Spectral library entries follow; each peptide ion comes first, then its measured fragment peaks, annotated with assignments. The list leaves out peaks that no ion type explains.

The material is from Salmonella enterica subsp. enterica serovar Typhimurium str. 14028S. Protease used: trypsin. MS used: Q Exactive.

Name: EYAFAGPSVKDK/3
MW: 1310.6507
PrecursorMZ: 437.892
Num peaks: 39
120.0811 67 imm. F
127.0869 4 internal-GP-CO
129.0659 3 internal-AG
129.1025 8 y1-H2O
130.0869 4 y1-NH3
136.0758 18 imm. Y
147.1130 5 y1
155.0813 3 internal-GP
191.1180 36 internal-AF-CO
219.1129 24 internal-AF
228.1704 1 internal-VK
235.1062 2 internal-YA
242.1139 1 internal-GPS
244.1295 2 y2-H2O
262.1402 6 y2
265.1186 21 a2
275.1028 8 b2-H2O
276.1342 3 internal-FAG
290.1488 1 internal-AFA
293.1132 3 b2
346.1396 5 b3-H2O
356.7023 4 y7-H2O++
372.2224 2 y3-H2O
390.2341 9 y3
465.7560 1 y9-H2O++
471.2923 2 y4-H2O
489.3040 6 y4
493.2089 1 b4-H2O
527.2809 3 internal-PSVKD
558.3225 3 y5-H2O
576.3355 19 y5
655.3761 6 y6-H2O
673.3875 68 y6
712.3976 2 y7-H2O
730.4084 100 y7
783.4374 5 y8-H2O
801.4468 81 y8
948.5107 30 y9
1019.5550 11 y10
Probability: 0.99

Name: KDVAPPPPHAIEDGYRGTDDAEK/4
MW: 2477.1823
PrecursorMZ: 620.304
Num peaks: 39
187.1080 3 internal-DV-CO
195.1125 2 internal-PP
215.1028 2 internal-DV
226.1193 4 b2-H2O
227.1031 3 b2-NH3
235.1192 3 internal-PH
244.1298 4 b2
276.1574 1 y2
286.1408 2 internal-DVA
296.1587 1 b6-NH3++
325.1878 2 b3-H2O
326.1715 2 b3-NH3
343.1987 3 b3
347.1916 6 y3
353.2017 2 b7++
386.2401 2 a4
414.2361 13 b4
462.2203 4 y4
511.2877 18 b5
559.5895 4 y15+++
591.9423 2 y16+++
608.3410 12 b6
624.2916 6 y17+++
678.2907 3 y6
734.8328 3 y13++
784.0383 2 y22+++
939.4998 4 b9
984.4556 3 y18++
1010.5468 3 b10
1111.5007 17 y10
1355.5541 2 y12
1468.6707 3 y13
1539.6987 23 y14
1676.7472 27 y15
1773.8069 34 y16
1870.8605 69 y17
1967.9033 52 y18
2064.9587 100 y19
2478.1846 32 precursor
Probability: 0.99

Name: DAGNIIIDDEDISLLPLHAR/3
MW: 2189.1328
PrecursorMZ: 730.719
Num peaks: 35
159.0764 8 a2
172.0718 3 internal-GN
175.1196 2 y1
187.0715 14 b2
199.1805 8 internal-II-CO
201.1228 3 internal-IS
226.0822 2 b3-H2O
227.1759 4 internal-II
243.1095 3 internal-AGN
244.0932 6 b3
246.1562 3 y2
285.1559 4 internal-GNI
340.1245 2 b4-H2O
341.1083 2 b4-NH3
358.1360 22 b4
360.1046 4 internal-DDE
383.2161 4 y3
443.2246 5 a5
454.1940 6 b5-NH3
471.2198 23 b5
473.1893 4 internal-IDDE
475.1314 12 internal-DDED
496.2990 2 y4
567.2798 3 b6-NH3
584.3047 5 b6
593.3522 100 y5
706.4356 30 y6
819.5178 17 y7
906.5526 58 y8
1019.6361 15 y9
1134.6649 13 y10
1263.7162 4 y11
1493.7615 29 y13
1606.8438 24 y14
1719.9244 24 y15
Probability: 0.99